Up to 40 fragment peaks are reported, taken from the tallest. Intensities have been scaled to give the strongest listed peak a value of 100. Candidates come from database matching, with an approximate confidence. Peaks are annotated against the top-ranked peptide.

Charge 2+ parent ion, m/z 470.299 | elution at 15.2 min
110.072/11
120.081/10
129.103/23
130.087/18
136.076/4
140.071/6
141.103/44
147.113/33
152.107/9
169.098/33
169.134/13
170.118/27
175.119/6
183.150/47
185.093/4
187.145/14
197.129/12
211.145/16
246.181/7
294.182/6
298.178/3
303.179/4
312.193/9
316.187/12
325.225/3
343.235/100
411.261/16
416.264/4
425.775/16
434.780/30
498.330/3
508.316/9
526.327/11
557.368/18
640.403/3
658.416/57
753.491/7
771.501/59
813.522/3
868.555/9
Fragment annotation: 147.113 (y1 +K) | 246.181 (y2 +V) | 343.235 (y3 +P) | 557.368 (y4 +K[hydroxyisobutyryl]) | 658.416 (y5 +T) | 771.501 (y6 +L) | 868.555 (y7 +P) | 434.780 (y7(2+)) | 169.098 (b2 +AP) | 129.103 (y1-H2O) | 130.087 (y1-NH3) | 325.225 (y3-H2O) | 640.403 (y5-H2O) | 753.491 (y6-H2O) | 425.775 (y7-H2O(2+)) | 141.103 (a2) | 169.134 (internal PV-CO) | 183.150 (internal PL-CO) | 197.129 (internal PV) | 211.145 (internal PL) | 298.178 (internal TK[hydroxyisobutyryl]-H2O) | 312.193 (internal K[hydroxyisobutyryl]P) | 316.187 (internal TK[hydroxyisobutyryl]) | 411.261 (internal K[hydroxyisobutyryl]PV) | 526.327 (internal PLTK[hydroxyisobutyryl])
Putative peptide: APLTK[hydroxyisobutyryl]PVK, probability 0.90
Elemental formula: C44H78N10O12; Explained intensity: 83%; Bond coverage: 7 of 7; Species: Mus musculus; Residues whose order the peaks leave open: none

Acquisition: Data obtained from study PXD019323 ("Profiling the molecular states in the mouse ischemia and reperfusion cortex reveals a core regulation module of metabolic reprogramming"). Sample from Mus musculus. The study examines how lactate accumulating during the ischemia stage of ischemic stroke affects brain injury through protein lysine lactylation. Label-free proteome and lactylproteome profiling compared mouse ischemic cortex from sham mice, mice after 6 h ischemia, and mice after 1.5 h ischemia plus 24 h reperfusion, with three replicates per group. The enzyme used for digestion was trypsin. Precursors were fragmented using HCD; instrument: Q Exactive Plus.